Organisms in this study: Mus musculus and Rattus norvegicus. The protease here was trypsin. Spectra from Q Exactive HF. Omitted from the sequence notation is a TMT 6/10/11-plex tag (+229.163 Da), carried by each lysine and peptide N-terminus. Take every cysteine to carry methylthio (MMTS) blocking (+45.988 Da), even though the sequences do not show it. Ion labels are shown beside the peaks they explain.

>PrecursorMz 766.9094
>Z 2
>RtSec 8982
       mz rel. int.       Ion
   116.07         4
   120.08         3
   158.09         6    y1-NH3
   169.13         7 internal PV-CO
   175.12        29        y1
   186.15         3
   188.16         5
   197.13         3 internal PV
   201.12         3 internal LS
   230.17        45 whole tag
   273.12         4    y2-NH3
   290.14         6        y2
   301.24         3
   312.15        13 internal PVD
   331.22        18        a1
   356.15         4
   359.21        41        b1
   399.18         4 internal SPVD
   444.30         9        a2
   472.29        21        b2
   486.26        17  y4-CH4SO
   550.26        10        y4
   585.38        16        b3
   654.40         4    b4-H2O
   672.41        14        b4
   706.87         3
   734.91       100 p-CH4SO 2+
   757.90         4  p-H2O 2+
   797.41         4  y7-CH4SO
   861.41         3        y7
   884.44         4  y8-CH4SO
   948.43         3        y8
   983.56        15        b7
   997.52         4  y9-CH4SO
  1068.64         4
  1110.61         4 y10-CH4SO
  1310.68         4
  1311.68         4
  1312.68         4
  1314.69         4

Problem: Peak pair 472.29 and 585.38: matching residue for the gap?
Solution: The separation is 113.09, consistent with leucine or isoleucine (L/I) at residue mass 113.08.

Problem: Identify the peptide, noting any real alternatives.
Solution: EILSPVDIM(ox)DR (99%)

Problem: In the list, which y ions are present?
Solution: y1, y2, y4, y7 and y8.